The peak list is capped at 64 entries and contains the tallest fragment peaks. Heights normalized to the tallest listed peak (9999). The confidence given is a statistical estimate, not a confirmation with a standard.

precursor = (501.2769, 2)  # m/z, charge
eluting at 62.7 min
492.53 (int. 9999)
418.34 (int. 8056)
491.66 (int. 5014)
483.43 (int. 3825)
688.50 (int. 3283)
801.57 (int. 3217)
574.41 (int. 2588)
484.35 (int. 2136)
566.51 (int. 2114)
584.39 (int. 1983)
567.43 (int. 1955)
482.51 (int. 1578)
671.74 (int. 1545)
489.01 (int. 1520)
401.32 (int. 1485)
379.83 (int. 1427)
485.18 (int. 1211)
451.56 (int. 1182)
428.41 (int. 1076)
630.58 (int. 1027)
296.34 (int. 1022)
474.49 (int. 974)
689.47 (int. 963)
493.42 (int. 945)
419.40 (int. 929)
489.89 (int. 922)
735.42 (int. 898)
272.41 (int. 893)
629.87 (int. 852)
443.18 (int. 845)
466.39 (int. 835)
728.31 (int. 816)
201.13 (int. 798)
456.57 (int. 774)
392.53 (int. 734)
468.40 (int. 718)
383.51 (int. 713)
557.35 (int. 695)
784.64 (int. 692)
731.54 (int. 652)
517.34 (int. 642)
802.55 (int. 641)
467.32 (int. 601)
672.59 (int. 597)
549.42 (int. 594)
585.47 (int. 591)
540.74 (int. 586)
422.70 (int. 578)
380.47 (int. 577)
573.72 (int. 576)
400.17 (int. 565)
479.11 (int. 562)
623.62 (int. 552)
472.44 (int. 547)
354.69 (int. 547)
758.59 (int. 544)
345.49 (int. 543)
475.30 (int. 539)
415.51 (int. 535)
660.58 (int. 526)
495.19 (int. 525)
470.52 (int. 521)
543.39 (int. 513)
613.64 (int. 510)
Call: VTLNGVPC[+71.0371]K
Confidence in the match: 70%
Other contenders: n/a
Observed mass: 1000.539 Da
Assigned peaks:
492.53 (int. 9999) "precursor-H2O^2"
418.34 (int. 8056) "y3"
491.66 (int. 5014) "?"
483.43 (int. 3825) "?"
688.50 (int. 3283) "y6"
801.57 (int. 3217) "y7"
574.41 (int. 2588) "y5"
484.35 (int. 2136) "?"
566.51 (int. 2114) "b6-H2O"
584.39 (int. 1983) "b6"
567.43 (int. 1955) "?"
482.51 (int. 1578) "?"
671.74 (int. 1545) "?"
489.01 (int. 1520) "?"
401.32 (int. 1485) "y3-NH3 or y7^2"
379.83 (int. 1427) "?"
485.18 (int. 1211) "?"
451.56 (int. 1182) "?"
428.41 (int. 1076) "b4"
630.58 (int. 1027) "?"
296.34 (int. 1022) "b3-H2O"
474.49 (int. 974) "?"
689.47 (int. 963) "y6+i"
493.42 (int. 945) "?"
419.40 (int. 929) "y3+i"
489.89 (int. 922) "?"
735.42 (int. 898) "?"
272.41 (int. 893) "?"
629.87 (int. 852) "?"
443.18 (int. 845) "?"
466.39 (int. 835) "?"
728.31 (int. 816) "?"
201.13 (int. 798) "?"
456.57 (int. 774) "?"
392.53 (int. 734) "?"
468.40 (int. 718) "b5-NH3"
383.51 (int. 713) "?"
557.35 (int. 695) "y5-NH3"
784.64 (int. 692) "?"
731.54 (int. 652) "?"
517.34 (int. 642) "y4"
802.55 (int. 641) "y7+i"
467.32 (int. 601) "?"
672.59 (int. 597) "?"
549.42 (int. 594) "?"
585.47 (int. 591) "b6+i"
540.74 (int. 586) "?"
422.70 (int. 578) "?"
380.47 (int. 577) "?"
573.72 (int. 576) "?"
400.17 (int. 565) "?"
479.11 (int. 562) "?"
623.62 (int. 552) "?"
472.44 (int. 547) "?"
354.69 (int. 547) "?"
758.59 (int. 544) "?"
345.49 (int. 543) "?"
475.30 (int. 539) "?"
415.51 (int. 535) "?"
660.58 (int. 526) "?"
495.19 (int. 525) "?"
470.52 (int. 521) "?"
543.39 (int. 513) "?"
613.64 (int. 510) "?"

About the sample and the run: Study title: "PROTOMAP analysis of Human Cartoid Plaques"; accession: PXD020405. Material from Homo sapiens was analysed. Sample details: material: carotid atherosclerotic plaque tissue; clinical group: carotid atherosclerosis; method: SDS-PAGE in-gel tryptic digest, label-free LC-MS/MS; fraction: gel band 2. Protease used: trypsin. Fragmentation technique: CID. Fragment tolerance: 0.5 m/z.